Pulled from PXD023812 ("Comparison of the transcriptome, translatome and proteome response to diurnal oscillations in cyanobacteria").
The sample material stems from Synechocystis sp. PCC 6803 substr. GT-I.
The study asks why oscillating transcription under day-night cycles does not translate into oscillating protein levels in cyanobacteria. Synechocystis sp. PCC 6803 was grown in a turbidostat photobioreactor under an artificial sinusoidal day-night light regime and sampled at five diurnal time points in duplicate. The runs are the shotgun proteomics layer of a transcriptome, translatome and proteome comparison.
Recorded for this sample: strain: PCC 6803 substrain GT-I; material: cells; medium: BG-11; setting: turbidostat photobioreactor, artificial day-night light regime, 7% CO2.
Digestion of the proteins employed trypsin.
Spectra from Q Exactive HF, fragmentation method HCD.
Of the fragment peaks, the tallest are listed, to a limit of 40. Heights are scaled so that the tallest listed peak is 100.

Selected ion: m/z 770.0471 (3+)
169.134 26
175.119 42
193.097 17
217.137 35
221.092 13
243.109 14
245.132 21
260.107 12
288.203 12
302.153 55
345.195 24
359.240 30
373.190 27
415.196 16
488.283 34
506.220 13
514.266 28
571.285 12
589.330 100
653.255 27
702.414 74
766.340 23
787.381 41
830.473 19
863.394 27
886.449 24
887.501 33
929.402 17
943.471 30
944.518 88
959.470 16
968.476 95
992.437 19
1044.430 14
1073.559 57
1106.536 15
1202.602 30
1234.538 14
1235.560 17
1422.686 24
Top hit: LMGAPPGYVGYEEGGQLTEAIR, 99%
Elemental formula: C102H158N26O33S; Calculated mass: 2307.1205 Da; Error: -0.5 ppm; Matched intensity: 84%; Protein: Chaperone protein ClpB 2 (clpB2, P74361); Protein positions: 652-673; Taxon: Synechocystis sp.; Order taken from the database: L1-M2, P5-Y8
Ion assignments:
ion	m/z
y5	589.33
y18++	968.48
y9	944.52
y6	702.41
y10	1073.56
b3	302.15
y1	175.12
b8	787.38
a2	217.14
y4	488.28
y8	887.50
y11	1202.60
b10	943.47
y3	359.24
PPGYV internal	514.27
b4	373.19
b9	886.45
a4	345.20
y13	1422.69
b2	245.13
y7	830.47
GY-CO internal	193.10
y18-H2O++	959.47
PPGY internal	415.20
b11	1106.54
GGQ internal	243.11
GY internal	221.09
y2	288.20
PPGYVG internal	571.29
MGA internal	260.11